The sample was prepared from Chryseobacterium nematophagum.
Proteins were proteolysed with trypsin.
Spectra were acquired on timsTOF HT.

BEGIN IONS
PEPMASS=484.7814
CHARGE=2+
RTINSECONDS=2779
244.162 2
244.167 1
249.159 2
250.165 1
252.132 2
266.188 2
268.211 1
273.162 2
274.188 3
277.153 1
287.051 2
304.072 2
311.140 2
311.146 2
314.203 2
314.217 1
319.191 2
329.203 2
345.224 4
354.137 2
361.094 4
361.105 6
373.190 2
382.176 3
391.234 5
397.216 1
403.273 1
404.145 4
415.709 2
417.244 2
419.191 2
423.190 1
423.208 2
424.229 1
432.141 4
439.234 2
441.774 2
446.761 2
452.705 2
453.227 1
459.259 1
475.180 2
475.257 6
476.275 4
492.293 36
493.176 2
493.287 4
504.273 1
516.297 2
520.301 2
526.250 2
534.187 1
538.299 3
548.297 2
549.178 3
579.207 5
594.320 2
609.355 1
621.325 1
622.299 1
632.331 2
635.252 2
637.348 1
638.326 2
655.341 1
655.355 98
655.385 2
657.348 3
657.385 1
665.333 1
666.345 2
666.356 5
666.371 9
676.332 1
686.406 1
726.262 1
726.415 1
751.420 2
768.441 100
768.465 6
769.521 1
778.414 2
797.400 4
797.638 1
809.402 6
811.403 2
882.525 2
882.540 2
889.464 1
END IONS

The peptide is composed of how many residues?
Residues: 8.

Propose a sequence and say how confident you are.
SLLYFAVR
Match probability: 99%

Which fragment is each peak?
internal LY-CO at 249.159; y2 at 274.188; internal LY at 277.153; internal YF at 311.140; b3 at 314.203; y3 at 345.224; internal YFA at 382.176; b4-H2O at 459.259; y4 at 492.293; y5-NH3 at 638.326; y5 at 655.355; y6-NH3 at 751.420; y6 at 768.441

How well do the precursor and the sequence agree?
Error in ppm: -0.9 (calculated m/z 484.7818).

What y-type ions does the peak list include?
y2, y3, y4, y5 and y6.

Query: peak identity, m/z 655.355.
For m/z 655.355, the assignment is y5: the last 5 residues (YFAVR), charge 1+.